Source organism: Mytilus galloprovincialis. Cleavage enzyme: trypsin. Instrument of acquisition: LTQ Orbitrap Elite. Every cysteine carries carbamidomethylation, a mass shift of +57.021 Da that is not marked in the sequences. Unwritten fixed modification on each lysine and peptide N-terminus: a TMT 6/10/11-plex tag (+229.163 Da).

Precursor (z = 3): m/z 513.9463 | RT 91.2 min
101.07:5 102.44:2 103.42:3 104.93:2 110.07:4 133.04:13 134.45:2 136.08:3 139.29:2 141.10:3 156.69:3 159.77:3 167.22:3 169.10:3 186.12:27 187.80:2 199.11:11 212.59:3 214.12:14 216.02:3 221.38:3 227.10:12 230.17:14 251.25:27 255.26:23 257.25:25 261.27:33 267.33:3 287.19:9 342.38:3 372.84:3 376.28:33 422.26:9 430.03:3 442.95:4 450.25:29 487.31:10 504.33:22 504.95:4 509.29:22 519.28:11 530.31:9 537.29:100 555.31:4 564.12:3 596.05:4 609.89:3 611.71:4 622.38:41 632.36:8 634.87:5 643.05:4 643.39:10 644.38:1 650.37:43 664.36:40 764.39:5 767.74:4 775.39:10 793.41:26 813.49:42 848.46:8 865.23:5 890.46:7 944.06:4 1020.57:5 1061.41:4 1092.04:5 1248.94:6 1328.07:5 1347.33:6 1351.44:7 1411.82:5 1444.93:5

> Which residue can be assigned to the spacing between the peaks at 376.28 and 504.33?
The step is 128.05; glutamine (Q) has residue mass 128.06 and matches it.

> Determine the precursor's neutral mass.
Take the m/z, subtract 1.00728, multiply what remains by 3, and you get 1538.817 Da.

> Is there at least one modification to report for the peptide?
No modification to report.

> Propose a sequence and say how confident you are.
GYSIPECQK, 0.99

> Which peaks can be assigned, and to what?
mz,ion
376.28,y1
504.33,y2
664.36,y3
793.41,y4
890.46,y5
287.19,b1
450.25,b2
537.29,b3
650.37,b4
487.31,y2-NH3
775.39,y4-H2O
519.28,b3-H2O
632.36,b4-H2O
422.26,a2
509.29,a3
622.38,a4
199.11,internal PE-CO
227.10,internal PE
101.07,immonium Q
133.04,immonium C(cam)
136.08,immonium Y
230.17,whole tag